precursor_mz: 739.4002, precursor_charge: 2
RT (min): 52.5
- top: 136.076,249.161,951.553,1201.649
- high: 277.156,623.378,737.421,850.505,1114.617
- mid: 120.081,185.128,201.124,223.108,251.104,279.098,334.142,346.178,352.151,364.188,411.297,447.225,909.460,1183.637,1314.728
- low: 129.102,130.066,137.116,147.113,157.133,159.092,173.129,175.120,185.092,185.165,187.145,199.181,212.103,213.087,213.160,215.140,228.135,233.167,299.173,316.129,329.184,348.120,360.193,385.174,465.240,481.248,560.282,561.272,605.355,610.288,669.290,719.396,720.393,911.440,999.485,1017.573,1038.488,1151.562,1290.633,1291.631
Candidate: YLSYTLNPDLIR[+10.0083]
Confidence: 99%
Not ruled out: none
Mods: a heavy SILAC label on R12
Formula: C62[13C]6H106N12[15N]4O20
Mass error: +0.4 ppm
Bonds covered: 9 of 11
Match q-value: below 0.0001
Source protein: Aminopeptidase N (ANPEP, P15144)
Protein's organism: Homo sapiens
Residues whose order the peaks leave open: P8-D9
Annotation: 136.076 (Imm-Y), 173.129 (int LS-CO), 185.092 (int PD-CO), 185.128 (y1), 187.145 (int TL-CO), 201.124 (int LS), 212.103 (int NP), 213.087 (int PD), 215.140 (int TL), 223.108 (int SY-CO), 228.135 (int LN), 249.161 (a2), 251.104 (int SY), 277.156 (b2), 329.184 (int TLN), 334.142 (int SYT-H2O), 346.178 (b3-H2O), 352.151 (int SYT), 364.188 (b3), 411.297 (y3), 465.240 (int LSYT), 610.288 (b5-H2O), 623.378 (y5), 720.393 (y6-NH3), 737.421 (y6), 850.505 (y7), 951.553 (y8), 1114.617 (y9), 1183.637 (y10-H2O), 1201.649 (y10), 1314.728 (y11)

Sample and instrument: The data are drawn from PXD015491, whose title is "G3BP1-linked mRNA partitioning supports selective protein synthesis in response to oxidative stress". Sample: Homo sapiens. Sample conditions: strain: PC-3; material: cells; extract: streptavidin pull-down of APEX-biotinylated proteins; silac mix: light empty-vector APEX control and heavy APEX-G3BP1. Protein cleavage by trypsin. The instrument was Orbitrap Fusion Lumos, and the fragmentation method was HCD.